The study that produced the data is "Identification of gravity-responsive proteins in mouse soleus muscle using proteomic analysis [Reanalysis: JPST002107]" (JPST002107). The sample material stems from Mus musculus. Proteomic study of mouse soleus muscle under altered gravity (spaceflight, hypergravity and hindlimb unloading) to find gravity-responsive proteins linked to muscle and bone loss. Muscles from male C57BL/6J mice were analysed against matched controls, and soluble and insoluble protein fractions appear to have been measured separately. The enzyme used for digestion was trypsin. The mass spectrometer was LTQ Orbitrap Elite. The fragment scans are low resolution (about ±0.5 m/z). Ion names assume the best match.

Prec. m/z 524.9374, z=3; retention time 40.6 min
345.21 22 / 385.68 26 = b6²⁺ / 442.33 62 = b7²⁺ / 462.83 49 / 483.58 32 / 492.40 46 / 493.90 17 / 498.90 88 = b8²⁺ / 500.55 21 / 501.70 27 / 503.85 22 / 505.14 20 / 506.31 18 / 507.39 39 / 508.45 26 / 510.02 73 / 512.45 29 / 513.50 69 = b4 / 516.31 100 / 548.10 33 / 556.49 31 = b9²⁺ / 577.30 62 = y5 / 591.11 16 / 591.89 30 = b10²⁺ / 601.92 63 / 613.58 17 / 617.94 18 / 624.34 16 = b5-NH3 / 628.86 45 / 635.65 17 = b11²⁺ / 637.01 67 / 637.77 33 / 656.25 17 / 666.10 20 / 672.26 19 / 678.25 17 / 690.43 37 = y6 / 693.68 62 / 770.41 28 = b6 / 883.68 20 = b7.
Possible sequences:
1) (cam)-RVAEQELLDASER (possible, 55%)
2) RVAE(cam)QELLDASER (unlikely, 15%)
Too few site-determining ions to place the modification firmly.